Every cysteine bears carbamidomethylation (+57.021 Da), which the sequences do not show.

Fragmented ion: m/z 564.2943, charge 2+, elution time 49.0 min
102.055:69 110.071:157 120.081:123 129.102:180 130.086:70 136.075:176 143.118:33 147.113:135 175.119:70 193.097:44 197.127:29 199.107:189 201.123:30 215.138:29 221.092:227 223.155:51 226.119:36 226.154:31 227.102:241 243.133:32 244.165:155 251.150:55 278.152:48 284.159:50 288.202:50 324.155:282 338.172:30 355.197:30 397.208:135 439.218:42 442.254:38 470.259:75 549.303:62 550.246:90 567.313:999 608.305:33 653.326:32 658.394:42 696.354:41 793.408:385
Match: YGIPEPPEPK picked at isotope +1
Confidence in the match: fairly confident
Mods: none | Elemental formula: C53H79N11O16 | Monoisotopic mass: 1125.5706 Da | Cleavages seen: 7 of 9 | Measured neutral mass: 1126.574 Da (M+1 peak)
Assignments:
imm. E	102.055
y1-H2O	129.102
y1-NH3	130.086
imm. Y	136.075
y1	147.113
a2	193.097
internal PE-CO	199.107
b2	221.092
y2-H2O	226.154
internal PE	227.102
y2	244.165
y5^2	284.159
internal PEP	324.155
y3-H2O	355.197
y7^2	397.208
y4	470.259
y5-H2O	549.303
internal PEPPE	550.246
y5	567.313
y6	696.354
y7	793.408

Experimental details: The material is from Homo sapiens. Conditions of this sample: strain: VCaP; material: prostate cancer cell line. Cleavage enzyme: trypsin. Fragmentation: HCD; instrument: Q Exactive Plus.